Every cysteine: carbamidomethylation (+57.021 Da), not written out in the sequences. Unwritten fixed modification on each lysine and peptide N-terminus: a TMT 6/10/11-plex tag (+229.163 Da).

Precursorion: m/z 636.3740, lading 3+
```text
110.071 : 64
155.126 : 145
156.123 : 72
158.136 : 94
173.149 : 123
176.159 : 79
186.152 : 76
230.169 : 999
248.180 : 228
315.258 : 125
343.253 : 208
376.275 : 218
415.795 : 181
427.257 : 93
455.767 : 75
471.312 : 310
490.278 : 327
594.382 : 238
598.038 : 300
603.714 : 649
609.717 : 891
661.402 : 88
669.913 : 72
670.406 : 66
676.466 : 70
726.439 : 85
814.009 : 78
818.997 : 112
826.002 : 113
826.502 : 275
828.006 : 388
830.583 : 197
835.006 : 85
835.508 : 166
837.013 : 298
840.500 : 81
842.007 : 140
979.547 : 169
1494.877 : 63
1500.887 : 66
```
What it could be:
1. LQPERGS[+79.9663]PKK	99%
Modifications: phosphorylation on S7 | Chemical formula: C73[13C]12H147N19[15N]3O24P | Calculated monoisotopic mass: 1906.1010 Da | Explained intensity: 45% | Bonds covered: 6 of 9 | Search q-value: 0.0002 | Protein: Apoptotic chromatin condensation inducer in the nucleus (ACIN1, Q9UKV3) | Location: 723-732 | Species: Homo sapiens
Marked peaks:
m/z 376.275: y1
m/z 830.583: y3
m/z 415.795: y3 2+
m/z 343.253: b1
m/z 471.312: b2
m/z 427.257: b5 2+
m/z 455.767: b6 2+
m/z 669.913: y8-H3PO4 2+
m/z 979.547: b7-H3PO4
m/z 490.278: b7-H3PO4 2+
m/z 315.258: a1
m/z 603.714: parent-H3PO4 3+
m/z 230.169: tag ion

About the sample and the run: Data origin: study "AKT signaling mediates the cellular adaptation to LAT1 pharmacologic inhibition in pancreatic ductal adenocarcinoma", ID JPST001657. The specimen is from Homo sapiens. The enzyme used for digestion was trypsin. The mass spectrometer used for acquisition was Q Exactive.